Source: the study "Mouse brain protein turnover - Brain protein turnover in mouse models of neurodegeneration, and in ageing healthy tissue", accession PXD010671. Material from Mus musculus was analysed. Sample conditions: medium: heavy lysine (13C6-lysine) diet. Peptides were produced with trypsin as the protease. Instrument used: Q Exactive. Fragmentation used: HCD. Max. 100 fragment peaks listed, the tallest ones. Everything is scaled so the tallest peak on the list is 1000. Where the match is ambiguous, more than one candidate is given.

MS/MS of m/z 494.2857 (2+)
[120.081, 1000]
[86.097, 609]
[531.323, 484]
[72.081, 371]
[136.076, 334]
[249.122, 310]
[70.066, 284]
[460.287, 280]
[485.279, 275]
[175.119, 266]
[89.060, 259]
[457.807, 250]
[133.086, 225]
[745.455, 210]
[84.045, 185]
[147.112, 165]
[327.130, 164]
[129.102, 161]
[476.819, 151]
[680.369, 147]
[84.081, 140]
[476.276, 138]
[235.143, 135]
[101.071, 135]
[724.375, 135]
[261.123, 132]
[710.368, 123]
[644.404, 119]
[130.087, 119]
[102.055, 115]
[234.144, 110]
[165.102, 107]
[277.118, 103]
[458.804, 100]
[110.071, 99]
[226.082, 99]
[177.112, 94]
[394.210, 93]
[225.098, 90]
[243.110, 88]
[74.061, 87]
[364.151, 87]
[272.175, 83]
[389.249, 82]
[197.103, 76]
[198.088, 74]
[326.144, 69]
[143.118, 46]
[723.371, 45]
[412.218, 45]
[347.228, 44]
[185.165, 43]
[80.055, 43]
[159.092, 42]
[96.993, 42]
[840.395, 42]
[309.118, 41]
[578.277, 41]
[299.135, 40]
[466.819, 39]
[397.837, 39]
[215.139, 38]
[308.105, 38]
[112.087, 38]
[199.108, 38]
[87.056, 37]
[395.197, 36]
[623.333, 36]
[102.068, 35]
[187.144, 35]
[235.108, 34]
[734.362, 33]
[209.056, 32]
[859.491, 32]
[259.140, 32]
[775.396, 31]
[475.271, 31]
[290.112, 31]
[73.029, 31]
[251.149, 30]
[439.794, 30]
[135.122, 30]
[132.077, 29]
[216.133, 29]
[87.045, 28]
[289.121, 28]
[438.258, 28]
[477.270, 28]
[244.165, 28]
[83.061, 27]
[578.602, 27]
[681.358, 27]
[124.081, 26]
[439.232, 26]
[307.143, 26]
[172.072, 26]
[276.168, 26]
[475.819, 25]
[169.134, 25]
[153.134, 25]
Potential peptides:
1. QNTLAALTR	0.99
Modified residues: none; Molecular formula: C41H74N14O14; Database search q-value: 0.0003; Organism: Mus musculus; Observed mass: 986.557 Da
Identified fragments:
74.061  immonium T
84.045  immonium Q-NH3
86.097  immonium L/I
87.056  immonium N
101.071  a1+
112.087  immonium R-NH3
175.119  y1+
225.098  b2-H2O+
226.082  b2-NH3+
243.110  b2+
259.140  y2-NH3+
276.168  y2+
326.144  b3-H2O+
327.130  b3-NH3+
389.249  y3+
439.232  b4-H2O+
460.287  y4+
485.279  precursor-H2O++
531.323  y5+
644.404  y6+
745.455  y7+
859.491  y8+